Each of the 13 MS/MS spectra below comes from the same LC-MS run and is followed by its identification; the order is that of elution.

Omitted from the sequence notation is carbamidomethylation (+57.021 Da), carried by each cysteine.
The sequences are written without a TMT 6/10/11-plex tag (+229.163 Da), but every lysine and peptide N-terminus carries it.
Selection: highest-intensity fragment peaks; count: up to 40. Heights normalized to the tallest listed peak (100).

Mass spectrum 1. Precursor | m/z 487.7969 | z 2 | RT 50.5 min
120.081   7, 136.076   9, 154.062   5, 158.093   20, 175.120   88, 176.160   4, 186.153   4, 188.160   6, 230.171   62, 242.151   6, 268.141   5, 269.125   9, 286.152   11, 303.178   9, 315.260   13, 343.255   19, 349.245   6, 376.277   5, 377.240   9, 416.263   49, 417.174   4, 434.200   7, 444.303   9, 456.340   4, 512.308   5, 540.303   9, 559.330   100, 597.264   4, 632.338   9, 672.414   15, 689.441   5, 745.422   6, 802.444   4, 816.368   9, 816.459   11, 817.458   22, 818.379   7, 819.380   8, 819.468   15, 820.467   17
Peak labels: 175.120 -> y1, 303.178 -> y3, 416.263 -> y4, 632.338 -> y6, 343.255 -> b1, 444.303 -> b2, 559.330 -> b3, 672.414 -> b4, 158.093 -> y1-NH3, 286.152 -> y3-NH3, 315.260 -> a1, 242.151 -> int(IGA), 230.171 -> whole tag
Sequence: ITDIGAR
Confidence: 0.95
Species: Mus musculus
Precursor neutral mass: 973.579 Da
Residues whose order the peaks leave open: G5-A6

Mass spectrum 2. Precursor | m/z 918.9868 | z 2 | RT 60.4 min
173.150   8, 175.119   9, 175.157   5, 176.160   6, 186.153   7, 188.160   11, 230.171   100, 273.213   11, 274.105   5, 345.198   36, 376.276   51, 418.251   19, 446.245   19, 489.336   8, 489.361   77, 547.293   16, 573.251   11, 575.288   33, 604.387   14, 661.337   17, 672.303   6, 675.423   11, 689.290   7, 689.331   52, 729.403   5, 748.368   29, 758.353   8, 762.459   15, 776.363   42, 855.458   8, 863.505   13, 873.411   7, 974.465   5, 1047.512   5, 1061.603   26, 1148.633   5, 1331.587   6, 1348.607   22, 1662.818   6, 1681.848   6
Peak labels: 376.276 -> y1, 489.361 -> y2, 604.387 -> y3, 675.423 -> y4, 762.459 -> y5, 863.505 -> y6, 1061.603 -> y8, 1148.633 -> y9, 345.198 -> b1, 446.245 -> b2, 575.288 -> b3, 689.331 -> b4, 776.363 -> b5, 873.411 -> b6, 974.465 -> b7, 1348.607 -> b11, 672.303 -> b4-NH3, 758.353 -> b5-H2O, 1331.587 -> b11-NH3, 418.251 -> a2, 547.293 -> a3, 661.337 -> a4, 748.368 -> a5, 274.105 -> int(SAN(deam)), 573.251 -> int(PTTSAN(deam)), 230.171 -> whole tag
Sequence: DTENSPTTSAN(deam)LK
Confidence: 0.99
Species: Mus musculus
Precursor neutral mass: 1835.959 Da
Residues whose order the peaks leave open: none

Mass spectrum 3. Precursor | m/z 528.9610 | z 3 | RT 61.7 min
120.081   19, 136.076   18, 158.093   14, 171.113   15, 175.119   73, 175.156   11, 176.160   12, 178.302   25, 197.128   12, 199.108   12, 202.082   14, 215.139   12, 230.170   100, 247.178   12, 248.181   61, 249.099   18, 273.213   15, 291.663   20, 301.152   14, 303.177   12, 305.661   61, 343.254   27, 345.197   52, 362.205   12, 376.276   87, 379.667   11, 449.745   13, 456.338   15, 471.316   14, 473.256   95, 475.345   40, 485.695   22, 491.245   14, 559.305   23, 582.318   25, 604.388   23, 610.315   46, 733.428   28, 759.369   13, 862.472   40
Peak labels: 376.276 -> y1, 475.345 -> y2, 604.388 -> y3, 733.428 -> y4, 862.472 -> y5, 345.197 -> b1, 473.256 -> b2, 610.315 -> b3, 305.661 -> b3++, 362.205 -> b4++, 491.245 -> b6++, 582.318 -> a3, 230.170 -> whole tag
Sequence: N(deam)QHLEEEVK
Confidence: 0.99
Species: Mus musculus
Precursor neutral mass: 1583.861 Da
Residues whose order the peaks leave open: none

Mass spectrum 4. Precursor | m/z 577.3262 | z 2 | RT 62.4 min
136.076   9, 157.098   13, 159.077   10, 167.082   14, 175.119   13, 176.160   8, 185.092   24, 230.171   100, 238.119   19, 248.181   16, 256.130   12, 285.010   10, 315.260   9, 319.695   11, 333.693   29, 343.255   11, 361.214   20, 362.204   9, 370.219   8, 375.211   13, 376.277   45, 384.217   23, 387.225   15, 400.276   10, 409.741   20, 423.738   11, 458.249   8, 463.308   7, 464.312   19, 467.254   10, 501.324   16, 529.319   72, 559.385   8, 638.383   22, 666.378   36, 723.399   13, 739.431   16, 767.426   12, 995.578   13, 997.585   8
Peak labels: 387.225 -> y4, 343.255 -> b1, 400.276 -> b2, 529.319 -> b3, 666.378 -> b4, 333.693 -> b4++, 767.426 -> b5, 384.217 -> b5++, 375.211 -> b5-H2O++, 423.738 -> b6-H2O++, 467.254 -> b7-H2O++, 315.260 -> a1, 501.324 -> a3, 638.383 -> a4, 739.431 -> a5, 238.119 -> int(PSA-H2O), 256.130 -> int(PSA), 230.171 -> whole tag
Sequence: IGEHTPSAL
Confidence: 0.95
Species: Mus musculus
Precursor neutral mass: 1152.638 Da
Residues whose order the peaks leave open: P6-L9

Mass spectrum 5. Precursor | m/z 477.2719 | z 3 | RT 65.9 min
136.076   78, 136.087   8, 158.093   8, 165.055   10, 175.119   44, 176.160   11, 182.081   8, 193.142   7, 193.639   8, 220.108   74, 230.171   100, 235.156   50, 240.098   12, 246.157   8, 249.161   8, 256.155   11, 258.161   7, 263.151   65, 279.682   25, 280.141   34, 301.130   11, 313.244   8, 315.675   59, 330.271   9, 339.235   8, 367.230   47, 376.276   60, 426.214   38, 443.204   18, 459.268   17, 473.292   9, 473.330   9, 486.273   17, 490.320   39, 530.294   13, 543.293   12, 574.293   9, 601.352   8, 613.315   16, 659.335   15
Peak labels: 175.119 -> y1, 246.157 -> y2, 459.268 -> y4, 574.293 -> y5, 193.639 -> b1++, 258.161 -> b2++, 315.675 -> b3++, 486.273 -> b6++, 543.293 -> b7++, 158.093 -> y1-NH3, 613.315 -> b3-NH3, 230.171 -> whole tag
Sequence: REDLLN(deam)NVAR
Confidence: 0.99
Species: Mus musculus
Precursor neutral mass: 1428.794 Da
Residues whose order the peaks leave open: none

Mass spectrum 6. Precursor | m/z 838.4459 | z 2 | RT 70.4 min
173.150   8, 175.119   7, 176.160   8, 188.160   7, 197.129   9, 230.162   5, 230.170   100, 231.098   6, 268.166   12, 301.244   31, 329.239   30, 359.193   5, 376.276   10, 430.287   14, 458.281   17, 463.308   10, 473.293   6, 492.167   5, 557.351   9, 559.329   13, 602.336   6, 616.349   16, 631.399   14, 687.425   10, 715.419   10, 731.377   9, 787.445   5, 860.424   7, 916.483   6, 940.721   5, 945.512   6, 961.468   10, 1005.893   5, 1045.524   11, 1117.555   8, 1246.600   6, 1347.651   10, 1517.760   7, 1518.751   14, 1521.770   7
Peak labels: 376.276 -> y1, 473.293 -> y2, 602.336 -> y3, 731.377 -> y4, 860.424 -> y5, 961.468 -> y6, 1117.555 -> y8, 1246.600 -> y9, 1347.651 -> y10, 329.239 -> b1, 430.287 -> b2, 559.329 -> b3, 616.349 -> b4, 715.419 -> b5, 945.512 -> b7, 301.244 -> a1, 687.425 -> a5, 230.170 -> whole tag
Sequence: VTEGVTEEED(-h2o)K
Confidence: 0.85
Species: Mus musculus
Precursor neutral mass: 1674.877 Da
Residues whose order the peaks leave open: none

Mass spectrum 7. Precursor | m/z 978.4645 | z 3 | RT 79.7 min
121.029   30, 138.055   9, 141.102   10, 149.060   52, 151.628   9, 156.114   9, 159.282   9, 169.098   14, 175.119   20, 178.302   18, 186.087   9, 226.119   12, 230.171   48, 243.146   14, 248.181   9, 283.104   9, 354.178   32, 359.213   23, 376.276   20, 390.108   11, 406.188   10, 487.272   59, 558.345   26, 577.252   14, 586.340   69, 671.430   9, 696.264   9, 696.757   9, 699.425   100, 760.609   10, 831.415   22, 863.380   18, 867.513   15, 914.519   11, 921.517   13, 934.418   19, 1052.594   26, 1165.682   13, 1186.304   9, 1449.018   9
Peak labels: 175.119 -> y1, 406.188 -> y3, 577.252 -> y5, 863.380 -> y8, 934.418 -> y9, 359.213 -> b1, 487.272 -> b2, 586.340 -> b3, 699.425 -> b4, 867.513 -> b6, 1052.594 -> b8, 1165.682 -> b9, 558.345 -> a3, 671.430 -> a4, 141.102 -> int(PA-CO), 169.098 -> int(PA), 186.087 -> int(GQ), 226.119 -> int(PAG), 354.178 -> int(PAGQ), 390.108 -> int(NCD), 230.171 -> whole tag
Sequence: EQVLPAGQIVNCDCNAAGTQGNACR at M+1
Confidence: 0.98
Species: Mus musculus
Precursor neutral mass: 2932.372 Da (M+1 peak)
Residues whose order the peaks leave open: P5-A6, G7-Q8, V10-A16, G18-Q20, G21-N22, A23-C24

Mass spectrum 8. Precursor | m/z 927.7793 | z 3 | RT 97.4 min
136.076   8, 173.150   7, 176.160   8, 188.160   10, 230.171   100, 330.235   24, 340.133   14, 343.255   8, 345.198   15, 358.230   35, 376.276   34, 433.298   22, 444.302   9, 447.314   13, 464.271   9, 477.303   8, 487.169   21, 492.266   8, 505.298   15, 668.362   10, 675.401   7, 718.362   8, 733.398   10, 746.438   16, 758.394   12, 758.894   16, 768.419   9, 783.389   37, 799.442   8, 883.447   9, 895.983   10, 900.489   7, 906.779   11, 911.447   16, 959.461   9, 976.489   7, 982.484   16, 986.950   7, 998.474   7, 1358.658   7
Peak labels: 376.276 -> y1, 447.314 -> y2, 675.401 -> y4, 746.438 -> y5, 883.447 -> y6, 998.474 -> y7, 358.230 -> b1, 505.298 -> b2, 668.362 -> b3, 783.389 -> b4, 911.447 -> b5, 982.484 -> b6, 330.235 -> a1, 477.303 -> a2, 136.076 -> immonium Y, 230.171 -> whole tag
Sequence: QFYDQALQQAVM(ox)DDDANNAK, carrying a sodium ion in place of a proton (+21.982 Da) at an undetermined site
Confidence: 0.90
Species: Mus musculus
Precursor neutral mass: 2780.316 Da

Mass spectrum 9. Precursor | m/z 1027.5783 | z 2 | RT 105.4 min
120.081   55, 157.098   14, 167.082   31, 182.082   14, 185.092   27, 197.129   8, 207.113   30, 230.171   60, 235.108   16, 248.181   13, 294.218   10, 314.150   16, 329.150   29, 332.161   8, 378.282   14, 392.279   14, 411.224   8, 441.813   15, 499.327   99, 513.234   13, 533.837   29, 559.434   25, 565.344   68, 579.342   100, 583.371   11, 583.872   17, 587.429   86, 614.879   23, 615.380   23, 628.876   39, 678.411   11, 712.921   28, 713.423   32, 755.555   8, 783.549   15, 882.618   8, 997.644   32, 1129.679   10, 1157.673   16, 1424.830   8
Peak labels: 182.082 -> y1, 329.150 -> y2, 513.234 -> y4, 587.429 -> b1, 783.549 -> b3, 882.618 -> b4, 997.644 -> b5, 1157.673 -> b6, 628.876 -> b7++, 678.411 -> b8++, 1424.830 -> b9-H2O, 712.921 -> b9-H2O++, 559.434 -> a1, 755.555 -> a3, 1129.679 -> a6, 314.150 -> int(PSF-H2O), 332.161 -> int(PSF), 411.224 -> int(PVVD), 120.081 -> immonium F, 230.171 -> whole tag, 713.423 -> b9-H2O++ isotope
Sequence: KPVVDCVVSVPSFY
Confidence: 0.99
Species: Mus musculus
Precursor neutral mass: 2053.142 Da
Residues whose order the peaks leave open: P2-V3, S9-V10, P11-S12

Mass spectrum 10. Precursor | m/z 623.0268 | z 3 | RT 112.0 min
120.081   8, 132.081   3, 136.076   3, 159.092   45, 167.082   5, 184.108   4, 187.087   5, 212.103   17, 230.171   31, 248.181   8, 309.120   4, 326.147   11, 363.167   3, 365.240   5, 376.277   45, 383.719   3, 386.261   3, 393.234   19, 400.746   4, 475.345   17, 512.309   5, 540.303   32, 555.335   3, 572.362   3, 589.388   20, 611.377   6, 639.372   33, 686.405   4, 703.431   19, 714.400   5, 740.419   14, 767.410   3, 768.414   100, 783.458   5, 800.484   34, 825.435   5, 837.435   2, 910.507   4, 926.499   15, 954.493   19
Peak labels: 376.277 -> y1, 475.345 -> y2, 589.388 -> y3, 703.431 -> y4, 800.484 -> y5, 400.746 -> y5++, 393.234 -> b1, 540.303 -> b2, 639.372 -> b3, 768.414 -> b4, 954.493 -> b5, 572.362 -> y3-NH3, 686.405 -> y4-NH3, 783.458 -> y5-NH3, 365.240 -> a1, 512.309 -> a2, 611.377 -> a3, 740.419 -> a4, 926.499 -> a5, 184.108 -> int(PN-CO), 212.103 -> int(PN), 326.147 -> int(PNN), 120.081 -> immonium F, 136.076 -> immonium Y, 159.092 -> immonium W, 230.171 -> whole tag
Sequence: YFVEWIPNNVK
Confidence: 0.99
Precursor neutral mass: 1866.059 Da
Residues whose order the peaks leave open: none

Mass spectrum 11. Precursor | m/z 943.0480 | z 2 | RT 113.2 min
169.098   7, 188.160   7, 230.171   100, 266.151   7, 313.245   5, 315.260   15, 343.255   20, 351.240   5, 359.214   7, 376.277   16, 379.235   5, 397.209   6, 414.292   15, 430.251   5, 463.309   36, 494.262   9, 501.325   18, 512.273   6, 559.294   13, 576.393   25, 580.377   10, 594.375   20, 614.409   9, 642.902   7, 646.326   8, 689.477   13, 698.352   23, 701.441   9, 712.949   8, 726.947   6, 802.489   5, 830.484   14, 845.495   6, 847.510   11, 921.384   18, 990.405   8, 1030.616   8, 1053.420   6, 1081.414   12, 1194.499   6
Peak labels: 698.352 -> y6, 343.255 -> b1, 414.292 -> b2, 501.325 -> b3, 614.409 -> b4, 701.441 -> b5, 830.484 -> b6, 594.375 -> b7++, 642.902 -> b8++, 726.947 -> b10++, 315.260 -> a1, 802.489 -> a6, 266.151 -> int(PPA), 379.235 -> int(PPAI), 397.209 -> int(PAID), 494.262 -> int(PPAID), 230.171 -> whole tag
Sequence: LASLSEKPPAIDW
Confidence: 0.99
Species: Mus musculus
Precursor neutral mass: 1884.081 Da
Residues whose order the peaks leave open: P9-A10, I11-W13

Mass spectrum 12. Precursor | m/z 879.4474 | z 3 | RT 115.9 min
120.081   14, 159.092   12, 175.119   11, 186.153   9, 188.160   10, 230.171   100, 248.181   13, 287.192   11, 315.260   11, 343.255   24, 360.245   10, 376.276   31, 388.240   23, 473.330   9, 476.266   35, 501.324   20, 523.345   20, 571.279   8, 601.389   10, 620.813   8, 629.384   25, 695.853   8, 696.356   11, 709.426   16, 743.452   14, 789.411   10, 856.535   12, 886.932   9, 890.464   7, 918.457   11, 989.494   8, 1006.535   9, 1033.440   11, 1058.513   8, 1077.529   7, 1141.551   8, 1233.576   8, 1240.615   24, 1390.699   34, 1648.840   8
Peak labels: 376.276 -> y1, 523.345 -> y2, 709.426 -> y3, 1390.699 -> y9, 695.853 -> y9++, 287.192 -> b1, 388.240 -> b2, 501.324 -> b3, 629.384 -> b4, 789.411 -> b5, 918.457 -> b6, 989.494 -> b7, 1058.513 -> b8-H2O, 360.245 -> a2, 473.330 -> a3, 601.389 -> a4, 890.464 -> a6, 120.081 -> immonium F, 159.092 -> immonium W, 230.171 -> whole tag, 696.356 -> y9++ isotope
Sequence: GTLQCEASAVPSAEFQWFK + a sodium ion in place of a proton (+21.982 Da) (site open)
Confidence: 0.90
Species: Mus musculus
Precursor neutral mass: 2635.320 Da

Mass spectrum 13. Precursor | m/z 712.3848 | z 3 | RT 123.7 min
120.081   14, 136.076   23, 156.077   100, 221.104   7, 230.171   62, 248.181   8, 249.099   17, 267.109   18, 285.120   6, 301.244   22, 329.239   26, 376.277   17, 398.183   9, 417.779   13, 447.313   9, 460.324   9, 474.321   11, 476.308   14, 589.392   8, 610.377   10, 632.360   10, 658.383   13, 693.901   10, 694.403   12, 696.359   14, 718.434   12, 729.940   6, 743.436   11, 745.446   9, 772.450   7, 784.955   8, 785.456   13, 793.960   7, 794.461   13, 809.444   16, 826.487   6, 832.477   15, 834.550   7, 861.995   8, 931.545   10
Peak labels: 156.077 -> y1, 285.120 -> y2, 329.239 -> b1, 476.308 -> b2, 589.392 -> b3, 718.434 -> b4, 832.477 -> b5, 931.545 -> b6, 658.383 -> b9++, 693.901 -> b10++, 743.436 -> b11++, 793.960 -> b12++, 267.109 -> y2-H2O, 784.955 -> b12-H2O++, 301.244 -> a1, 120.081 -> immonium F, 136.076 -> immonium Y, 230.171 -> whole tag, 694.403 -> b10++ isotope, 785.456 -> b12-H2O++ isotope, 794.461 -> b12++ isotope
Sequence: VFLENVIRDAVTYTEH
Confidence: 0.99
Precursor neutral mass: 2134.133 Da
Residues whose order the peaks leave open: I7-D9, Y13-T14

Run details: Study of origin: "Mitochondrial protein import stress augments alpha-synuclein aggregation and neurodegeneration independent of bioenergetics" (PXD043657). Sample from Mus musculus. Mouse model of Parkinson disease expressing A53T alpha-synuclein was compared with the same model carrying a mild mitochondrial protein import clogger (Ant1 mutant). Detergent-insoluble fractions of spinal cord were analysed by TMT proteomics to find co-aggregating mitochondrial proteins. Triton X-100 insoluble spinal cord fraction, EasyPep trypsin/Lys-C digestion, TMT labelling, pooled, high-pH reversed-phase fractionation into 8 fractions, 135 min nanoLC gradient, Orbitrap Fusion Lumos, MS2 at 50k resolution. Enzyme: trypsin. The mass spectrometer was Orbitrap Fusion Lumos.